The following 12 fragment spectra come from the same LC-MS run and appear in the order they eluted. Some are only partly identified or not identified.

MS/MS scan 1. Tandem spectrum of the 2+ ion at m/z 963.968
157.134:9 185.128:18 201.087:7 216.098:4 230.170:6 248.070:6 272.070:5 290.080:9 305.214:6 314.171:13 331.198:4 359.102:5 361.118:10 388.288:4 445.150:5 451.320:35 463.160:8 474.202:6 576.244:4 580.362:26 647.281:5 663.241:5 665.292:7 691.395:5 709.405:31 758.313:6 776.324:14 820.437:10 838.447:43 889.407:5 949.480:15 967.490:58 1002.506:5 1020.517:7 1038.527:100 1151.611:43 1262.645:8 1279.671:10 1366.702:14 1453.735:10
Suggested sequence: IAEC(+57.02)SSQLAEEEEK(+304.21)
Est. probability: 0.99
Modifications: carbamidomethylation on C4 and a TMTpro tag on K14
Monoisotopic mass: 1925.9213 Da
Intensity explained: 92%
Species: Rattus norvegicus
Peak labels:
157.134 9 a2+
185.128 18 b2+
201.087 7 AE internal
216.098 4 SQ internal
230.170 6 ?
248.070 6 C(+57.02)S internal
272.070 5 EC(+57.02)-H2O internal
290.080 9 EC(+57.02) internal
305.214 6 intact tag
314.171 13 b3+
331.198 4 ?
359.102 5 ?
361.118 10 AEC(+57.02) internal
388.288 4 ?
445.150 5 ?
451.320 35 y1+
463.160 8 C(+57.02)SSQ internal
474.202 6 b4+
576.244 4 ?
580.362 26 y2+
647.281 5 ?
663.241 5 ?
665.292 7 ?
691.395 5 y3-H2O+
709.405 31 y3+
758.313 6 b7-H2O+
776.324 14 b7+
820.437 10 y4-H2O+
838.447 43 y4+
889.407 5 b8+
949.480 15 y5-H2O+
967.490 58 y5+
1002.506 5 ?
1020.517 7 y6-H2O+
1038.527 100 y6+
1151.611 43 y7+
1262.645 8 y8-NH3+
1279.671 10 y8+
1366.702 14 y9+
1453.735 10 y10+

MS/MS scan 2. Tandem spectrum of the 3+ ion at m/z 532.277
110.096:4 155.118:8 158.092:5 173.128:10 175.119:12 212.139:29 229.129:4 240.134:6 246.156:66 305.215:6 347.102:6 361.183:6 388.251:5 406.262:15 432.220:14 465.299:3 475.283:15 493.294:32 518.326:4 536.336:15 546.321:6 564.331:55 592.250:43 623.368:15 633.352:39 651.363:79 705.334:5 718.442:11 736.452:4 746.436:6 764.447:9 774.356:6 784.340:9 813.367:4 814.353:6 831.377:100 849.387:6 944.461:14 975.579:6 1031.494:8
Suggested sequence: (+304.21)-TSASIGS(-18.01)LC(+57.02)ADAR
Est. probability: 0.90
Modifications: a TMTpro tag on the N-terminus, dehydration on S7 and carbamidomethylation on C9
Monoisotopic mass: 1593.8105 Da
Intensity explained: 87%
Peak labels:
110.096 4 ?
155.118 8 ?
158.092 5 y1-NH3+
173.128 10 ?
175.119 12 y1+
212.139 29 ?
229.129 4 y2-NH3+
240.134 6 IGS(-18.01) internal
246.156 66 y2+
305.215 6 intact tag
347.102 6 C(+57.02)AD internal
361.183 6 y3+
388.251 5 ?
406.262 15 b1+
432.220 14 y4+
465.299 3 a2+
475.283 15 b2-H2O+
493.294 32 b2+
518.326 4 ?
536.336 15 a3+
546.321 6 b3-H2O+
564.331 55 b3+
592.250 43 y5+
623.368 15 a4+
633.352 39 b4-H2O+
651.363 79 b4+
705.334 5 y6+
718.442 11 ?
736.452 4 a5+
746.436 6 b5-H2O+
764.447 9 b5+
774.356 6 y7+
784.340 9 ?
813.367 4 y8-H2O+
814.353 6 y8-NH3+
831.377 100 y8+
849.387 6 ?
944.461 14 y9+
975.579 6 ?
1031.494 8 y10+

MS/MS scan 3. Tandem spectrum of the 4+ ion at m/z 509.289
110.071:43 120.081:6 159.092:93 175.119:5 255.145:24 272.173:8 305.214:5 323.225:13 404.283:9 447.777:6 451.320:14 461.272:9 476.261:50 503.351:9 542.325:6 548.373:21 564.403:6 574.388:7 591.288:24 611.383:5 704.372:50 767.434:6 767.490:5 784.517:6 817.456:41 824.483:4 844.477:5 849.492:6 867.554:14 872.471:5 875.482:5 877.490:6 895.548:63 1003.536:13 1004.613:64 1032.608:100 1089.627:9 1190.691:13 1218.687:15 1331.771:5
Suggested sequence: (+304.21)-VVAEEAWENHLK(+304.21) with an M+1 precursor
Est. probability: 0.50
Peak labels:
110.071 43 Imm-H
120.081 6 ?
159.092 93 Imm-W
175.119 5 ?
255.145 24 ?
272.173 8 ?
305.214 5 intact tag
323.225 13 ?
404.283 9 b1+
447.777 6 ?
451.320 14 y1+
461.272 9 ?
476.261 50 ?
503.351 9 b2+
542.325 6 ?
548.373 21 ?
564.403 6 y2+
574.388 7 b3+
591.288 24 ?
611.383 5 ?
704.372 50 ?
767.434 6 ?
767.490 5 ?
784.517 6 ?
817.456 41 ?
824.483 4 ?
844.477 5 ?
849.492 6 ?
867.554 14 ?
872.471 5 ?
875.482 5 ?
877.490 6 ?
895.548 63 ?
1003.536 13 ?
1004.613 64 ?
1032.608 100 ?
1089.627 9 ?
1190.691 13 ?
1218.687 15 ?
1331.771 5 ?

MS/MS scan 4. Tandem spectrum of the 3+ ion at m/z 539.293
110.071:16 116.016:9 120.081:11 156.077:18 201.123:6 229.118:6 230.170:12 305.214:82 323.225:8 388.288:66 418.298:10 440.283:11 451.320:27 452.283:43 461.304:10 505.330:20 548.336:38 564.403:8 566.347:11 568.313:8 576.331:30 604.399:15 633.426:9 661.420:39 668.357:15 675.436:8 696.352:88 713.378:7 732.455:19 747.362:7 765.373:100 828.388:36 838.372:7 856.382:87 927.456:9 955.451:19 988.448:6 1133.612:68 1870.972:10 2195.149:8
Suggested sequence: (+304.21)-FDEC(+57.02)VLD(-18.01)K(+304.21)
Est. probability: 0.90
Modifications: a TMTpro tag on the N-terminus, carbamidomethylation on C4, dehydration on D7 and a TMTpro tag on K8
Monoisotopic mass: 1614.8573 Da
Intensity explained: 50%
Species: Rattus norvegicus
Peak labels:
110.071 16 ?
116.016 9 ?
120.081 11 Imm-F
156.077 18 ?
201.123 6 ?
229.118 6 ?
230.170 12 ?
305.214 82 intact tag
323.225 8 ?
388.288 66 ?
418.298 10 ?
440.283 11 ?
451.320 27 y1+
452.283 43 b1+
461.304 10 ?
505.330 20 ?
548.336 38 y2+
564.403 8 ?
566.347 11 ?
568.313 8 ?
576.331 30 ?
604.399 15 ?
633.426 9 ?
661.420 39 y3+
668.357 15 a3+
675.436 8 ?
696.352 88 b3+
713.378 7 ?
732.455 19 ?
747.362 7 ?
765.373 100 ?
828.388 36 a4+
838.372 7 b4-H2O+
856.382 87 b4+
927.456 9 a5+
955.451 19 b5+
988.448 6 ?
1133.612 68 ?
1870.972 10 ?
2195.149 8 ?

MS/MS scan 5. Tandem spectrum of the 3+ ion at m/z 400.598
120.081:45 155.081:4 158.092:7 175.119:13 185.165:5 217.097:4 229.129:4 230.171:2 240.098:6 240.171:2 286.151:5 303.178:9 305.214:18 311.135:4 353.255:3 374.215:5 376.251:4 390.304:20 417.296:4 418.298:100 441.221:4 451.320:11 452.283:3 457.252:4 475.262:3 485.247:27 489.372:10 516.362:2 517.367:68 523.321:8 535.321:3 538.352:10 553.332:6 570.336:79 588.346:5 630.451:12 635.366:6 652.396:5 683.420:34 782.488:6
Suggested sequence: (+304.21)-LVIIT(-18.01)AGAR
Est. probability: 0.65
Peak labels:
120.081 45 ?
155.081 4 T(-18.01)A internal
158.092 7 y1-NH3+
175.119 13 y1+
185.165 5 ?
217.097 4 ?
229.129 4 y5++
230.171 2 ?
240.098 6 ?
240.171 2 ?
286.151 5 y3-NH3+
303.178 9 y3+
305.214 18 intact tag
311.135 4 ?
353.255 3 ?
374.215 5 y4+
376.251 4 ?
390.304 20 a1+
417.296 4 ?
418.298 100 b1+
441.221 4 ?
451.320 11 ?
452.283 3 ?
457.252 4 y5+
475.262 3 ?
485.247 27 ?
489.372 10 a2+
516.362 2 ?
517.367 68 b2+
523.321 8 ?
535.321 3 ?
538.352 10 ?
553.332 6 ?
570.336 79 y6+
588.346 5 ?
630.451 12 b3+
635.366 6 ?
652.396 5 ?
683.420 34 y7+
782.488 6 y8+

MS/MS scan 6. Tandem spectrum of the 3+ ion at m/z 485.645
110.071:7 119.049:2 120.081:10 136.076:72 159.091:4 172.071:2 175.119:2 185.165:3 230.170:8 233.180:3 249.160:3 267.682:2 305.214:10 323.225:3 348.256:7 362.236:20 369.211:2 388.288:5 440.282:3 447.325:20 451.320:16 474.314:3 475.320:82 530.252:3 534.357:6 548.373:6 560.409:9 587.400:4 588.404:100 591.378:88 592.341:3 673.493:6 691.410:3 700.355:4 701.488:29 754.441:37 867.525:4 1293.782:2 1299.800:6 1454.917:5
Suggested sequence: (+304.21)-GILLYGT(-18.01)K(+304.21)
Est. probability: 0.90
Modifications: a TMTpro tag on the N-terminus, dehydration on T7 and a TMTpro tag on K8
Monoisotopic mass: 1453.9154 Da
Intensity explained: 84%
Species: Rattus norvegicus
Peak labels:
110.071 7 ?
119.049 2 ?
120.081 10 ?
136.076 72 Imm-Y
159.091 4 ?
172.071 2 ?
175.119 2 ?
185.165 3 ?
230.170 8 ?
233.180 3 ?
249.160 3 ?
267.682 2 y2++
305.214 10 intact tag
323.225 3 ?
348.256 7 ?
362.236 20 b1+
369.211 2 y4-NH3++
388.288 5 ?
440.282 3 ?
447.325 20 a2+
451.320 16 y1+
474.314 3 ?
475.320 82 b2+
530.252 3 ?
534.357 6 y2+
548.373 6 ?
560.409 9 a3+
587.400 4 ?
588.404 100 b3+
591.378 88 y3+
592.341 3 ?
673.493 6 a4+
691.410 3 ?
700.355 4 ?
701.488 29 b4+
754.441 37 y4+
867.525 4 y5+
1293.782 2 ?
1299.800 6 ?
1454.917 5 parent+

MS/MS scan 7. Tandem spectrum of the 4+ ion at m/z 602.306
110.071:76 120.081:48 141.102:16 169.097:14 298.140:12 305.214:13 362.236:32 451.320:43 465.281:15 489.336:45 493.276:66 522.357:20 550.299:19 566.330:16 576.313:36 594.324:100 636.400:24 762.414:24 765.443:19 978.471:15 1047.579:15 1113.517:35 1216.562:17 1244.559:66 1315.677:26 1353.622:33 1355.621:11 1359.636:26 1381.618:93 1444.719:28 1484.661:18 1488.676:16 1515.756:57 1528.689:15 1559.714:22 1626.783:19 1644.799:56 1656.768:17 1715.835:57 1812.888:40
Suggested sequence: no peptide assigned

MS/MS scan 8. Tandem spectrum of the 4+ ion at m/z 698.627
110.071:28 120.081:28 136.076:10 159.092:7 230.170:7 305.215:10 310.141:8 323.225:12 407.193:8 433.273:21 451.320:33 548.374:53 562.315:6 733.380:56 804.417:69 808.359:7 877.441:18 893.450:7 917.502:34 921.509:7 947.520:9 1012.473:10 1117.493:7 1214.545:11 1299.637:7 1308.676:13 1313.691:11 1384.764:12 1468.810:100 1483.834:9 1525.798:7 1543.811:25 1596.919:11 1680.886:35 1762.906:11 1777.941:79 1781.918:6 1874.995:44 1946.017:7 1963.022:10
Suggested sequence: (+304.21)-QGQDAIPPPDPGEQIFNLPK(+304.21) with a sodium ion in place of a proton (+21.982 Da); the site is not settled
Est. probability: 0.40
Peak labels:
110.071 28 ?
120.081 28 Imm-F
136.076 10 ?
159.092 7 ?
230.170 7 ?
305.215 10 intact tag
310.141 8 PPD internal
323.225 12 ?
407.193 8 PPPD internal
433.273 21 b1+
451.320 33 y1+
548.374 53 y2+
562.315 6 ?
733.380 56 b4+
804.417 69 b5+
808.359 7 ?
877.441 18 ?
893.450 7 ?
917.502 34 b6+
921.509 7 ?
947.520 9 ?
1012.473 10 ?
1117.493 7 ?
1214.545 11 ?
1299.637 7 ?
1308.676 13 ?
1313.691 11 ?
1384.764 12 ?
1468.810 100 y10+
1483.834 9 ?
1525.798 7 ?
1543.811 25 ?
1596.919 11 ?
1680.886 35 y12+
1762.906 11 ?
1777.941 79 y13+
1781.918 6 ?
1874.995 44 y14+
1946.017 7 ?
1963.022 10 ?

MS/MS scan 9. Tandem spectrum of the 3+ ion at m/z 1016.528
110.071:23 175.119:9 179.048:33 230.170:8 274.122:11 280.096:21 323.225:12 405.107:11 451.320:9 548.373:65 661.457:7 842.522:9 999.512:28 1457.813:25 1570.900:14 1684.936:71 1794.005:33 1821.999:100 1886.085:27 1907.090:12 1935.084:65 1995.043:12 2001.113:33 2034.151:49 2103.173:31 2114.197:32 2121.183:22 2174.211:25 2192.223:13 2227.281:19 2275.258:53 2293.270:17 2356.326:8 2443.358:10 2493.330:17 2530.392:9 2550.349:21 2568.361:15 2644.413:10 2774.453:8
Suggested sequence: IC(+57.02)EDSSELLDSDALNRPLNIMIPK(+304.21)
Est. probability: 0.99
Modifications: carbamidomethylation on C2 and a TMTpro tag on K24
Monoisotopic mass: 3046.5640 Da
Intensity explained: 26%
Species: Rattus norvegicus
Peak labels:
110.071 23 ?
175.119 9 ?
179.048 33 ?
230.170 8 ?
274.122 11 b2+
280.096 21 ?
323.225 12 ?
405.107 11 C(+57.02)ED internal
451.320 9 y1+
548.373 65 y2+
661.457 7 y3+
842.522 9 y12++
999.512 28 ?
1457.813 25 ?
1570.900 14 ?
1684.936 71 ?
1794.005 33 ?
1821.999 100 ?
1886.085 27 y14+
1907.090 12 ?
1935.084 65 ?
1995.043 12 ?
2001.113 33 y15+
2034.151 49 ?
2103.173 31 ?
2114.197 32 y16+
2121.183 22 ?
2174.211 25 ?
2192.223 13 ?
2227.281 19 y17+
2275.258 53 ?
2293.270 17 ?
2356.326 8 y18+
2443.358 10 y19+
2493.330 17 ?
2530.392 9 y20+
2550.349 21 ?
2568.361 15 ?
2644.413 10 ?
2774.453 8 y22+

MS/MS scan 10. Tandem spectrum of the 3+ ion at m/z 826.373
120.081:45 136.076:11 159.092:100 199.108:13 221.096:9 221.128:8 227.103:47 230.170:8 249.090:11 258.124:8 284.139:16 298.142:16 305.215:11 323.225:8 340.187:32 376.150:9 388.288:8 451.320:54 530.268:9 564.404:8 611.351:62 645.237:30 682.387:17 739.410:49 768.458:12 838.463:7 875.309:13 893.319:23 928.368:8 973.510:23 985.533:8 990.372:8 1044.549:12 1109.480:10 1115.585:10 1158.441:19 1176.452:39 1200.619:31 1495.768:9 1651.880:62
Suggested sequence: M(+15.99)TPTDDTDPWWAAFSGAC(+57.02)K(+304.21)
Est. probability: 0.98
Modifications: oxidation on M1, carbamidomethylation on C18 and a TMTpro tag on K19
Monoisotopic mass: 2476.1000 Da
Intensity explained: 65%
Peak labels:
120.081 45 Imm-F
136.076 11 ?
159.092 100 Imm-W
199.108 13 TP internal
221.096 9 a2+
221.128 8 ?
227.103 47 ?
230.170 8 ?
249.090 11 b2+
258.124 8 WA internal
284.139 16 PW internal
298.142 16 ?
305.215 11 intact tag
323.225 8 ?
340.187 32 ?
376.150 9 ?
388.288 8 ?
451.320 54 y1+
530.268 9 ?
564.404 8 ?
611.351 62 y2+
645.237 30 PTDDTD internal
682.387 17 y3+
739.410 49 y4+
768.458 12 ?
838.463 7 ?
875.309 13 b8-H2O+
893.319 23 b8+
928.368 8 ?
973.510 23 y6+
985.533 8 ?
990.372 8 b9+
1044.549 12 y7+
1109.480 10 ?
1115.585 10 y8+
1158.441 19 b10-H2O+
1176.452 39 b10+
1200.619 31 ?
1495.768 9 ?
1651.880 62 ?

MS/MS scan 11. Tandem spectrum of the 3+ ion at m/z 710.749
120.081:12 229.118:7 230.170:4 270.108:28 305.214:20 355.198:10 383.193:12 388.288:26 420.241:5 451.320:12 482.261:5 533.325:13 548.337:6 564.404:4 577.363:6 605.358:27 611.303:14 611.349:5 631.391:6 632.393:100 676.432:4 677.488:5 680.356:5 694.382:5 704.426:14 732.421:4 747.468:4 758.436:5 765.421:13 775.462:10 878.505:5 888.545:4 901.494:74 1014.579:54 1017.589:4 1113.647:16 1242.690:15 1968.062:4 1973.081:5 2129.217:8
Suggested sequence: (+304.21)-DIVPGDIVEIAVGD(-18.01)K(+304.21)
Est. probability: 0.90
Modifications: a TMTpro tag on the N-terminus, dehydration on D14 and a TMTpro tag on K15
Monoisotopic mass: 2129.2229 Da
Intensity explained: 77%
Species: Rattus norvegicus
Peak labels:
120.081 12 ?
229.118 7 DI internal
230.170 4 ?
270.108 28 PGD internal
305.214 20 intact tag
355.198 10 ?
383.193 12 PGDI internal
388.288 26 ?
420.241 5 b1+
451.320 12 y1+
482.261 5 PGDIV internal
533.325 13 b2+
548.337 6 y2+
564.404 4 ?
577.363 6 ?
605.358 27 y3+
611.303 14 PGDIVE internal
611.349 5 ?
631.391 6 ?
632.393 100 b3+
676.432 4 ?
677.488 5 ?
680.356 5 ?
694.382 5 ?
704.426 14 y4+
732.421 4 ?
747.468 4 ?
758.436 5 y5-NH3+
765.421 13 ?
775.462 10 y5+
878.505 5 ?
888.545 4 y6+
901.494 74 b6+
1014.579 54 b7+
1017.589 4 y7+
1113.647 16 b8+
1242.690 15 b9+
1968.062 4 ?
1973.081 5 ?
2129.217 8 ?

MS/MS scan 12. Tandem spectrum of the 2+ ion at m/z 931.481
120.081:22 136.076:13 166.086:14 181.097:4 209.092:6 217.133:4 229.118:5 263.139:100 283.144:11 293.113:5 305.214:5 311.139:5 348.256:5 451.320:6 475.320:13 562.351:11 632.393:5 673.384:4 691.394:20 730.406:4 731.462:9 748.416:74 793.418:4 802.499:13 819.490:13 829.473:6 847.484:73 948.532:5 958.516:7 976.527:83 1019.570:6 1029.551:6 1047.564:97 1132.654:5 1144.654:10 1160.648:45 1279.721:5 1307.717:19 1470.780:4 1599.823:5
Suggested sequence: (+304.21)-GLSEGVEALFYEPF
Est. probability: 0.99
Modifications: a TMTpro tag on the N-terminus
Monoisotopic mass: 1860.9470 Da
Intensity explained: 91%
Species: Rattus norvegicus
Specificity: one end was not made by the enzyme
Peak labels:
120.081 22 Imm-F
136.076 13 Imm-Y
166.086 14 y1+
181.097 4 ?
209.092 6 ?
217.133 4 ?
229.118 5 VE internal
263.139 100 y2+
283.144 11 FY-CO internal
293.113 5 YE internal
305.214 5 intact tag
311.139 5 FY internal
348.256 5 ?
451.320 6 ?
475.320 13 b2+
562.351 11 b3+
632.393 5 ?
673.384 4 b4-H2O+
691.394 20 b4+
730.406 4 b5-H2O+
731.462 9 ?
748.416 74 b5+
793.418 4 ?
802.499 13 ?
819.490 13 a6+
829.473 6 b6-H2O+
847.484 73 b6+
948.532 5 a7+
958.516 7 b7-H2O+
976.527 83 b7+
1019.570 6 a8+
1029.551 6 b8-H2O+
1047.564 97 b8+
1132.654 5 a9+
1144.654 10 ?
1160.648 45 b9+
1279.721 5 a10+
1307.717 19 b10+
1470.780 4 b11+
1599.823 5 b12+

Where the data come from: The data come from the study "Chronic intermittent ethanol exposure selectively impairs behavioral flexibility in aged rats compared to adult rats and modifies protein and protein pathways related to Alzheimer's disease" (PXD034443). The sample under study is from Rattus norvegicus. The sample: material: hippocampus; time: young adult (8 weeks old at start); tmt mix: ethanol gavage and water gavage rats; fraction: 22. Protease used: trypsin. Acquired on Q Exactive HF.